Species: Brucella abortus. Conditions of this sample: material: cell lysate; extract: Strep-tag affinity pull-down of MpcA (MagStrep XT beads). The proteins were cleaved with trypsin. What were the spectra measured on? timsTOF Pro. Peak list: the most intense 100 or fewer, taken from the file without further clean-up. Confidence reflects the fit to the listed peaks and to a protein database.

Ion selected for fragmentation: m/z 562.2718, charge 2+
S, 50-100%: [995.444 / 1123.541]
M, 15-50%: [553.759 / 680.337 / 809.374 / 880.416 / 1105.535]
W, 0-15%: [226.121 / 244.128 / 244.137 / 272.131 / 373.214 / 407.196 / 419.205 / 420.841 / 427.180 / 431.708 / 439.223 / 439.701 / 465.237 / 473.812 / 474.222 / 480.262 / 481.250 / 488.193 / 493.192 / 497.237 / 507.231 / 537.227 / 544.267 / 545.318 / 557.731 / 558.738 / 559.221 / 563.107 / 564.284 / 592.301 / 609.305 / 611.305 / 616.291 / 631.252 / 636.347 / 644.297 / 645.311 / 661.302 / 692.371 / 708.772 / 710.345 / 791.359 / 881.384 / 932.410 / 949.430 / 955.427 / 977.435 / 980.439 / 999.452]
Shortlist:
- KDAEAEAYAR - very strong
Intensity explained: 78%; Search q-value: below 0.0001; Source protein: DUF1476 domain-containing protein (BruAb1_0856, Q57DR2); Protein positions: 45-54; Observed mass: 1122.529 Da
Annotated peaks: 480.26 y(4) | 609.31 y(5) | 680.34 y(6) | 809.37 y(7) | 880.42 y(8) | 995.44 y(9) | 244.13 b(2) | 644.30 b(6) | 439.70 b(8) 2+ | 949.43 b(9) | 791.36 y(7)-H2O | 431.71 y(8)-H2O 2+ | 977.44 y(9)-H2O | 226.12 b(2)-H2O | 427.18 b(4)-NH3 | 497.24 b(5)-H2O | 932.41 b(9)-NH3 | 616.29 a(6) | 553.76 p-NH3 2+ | 1123.54 p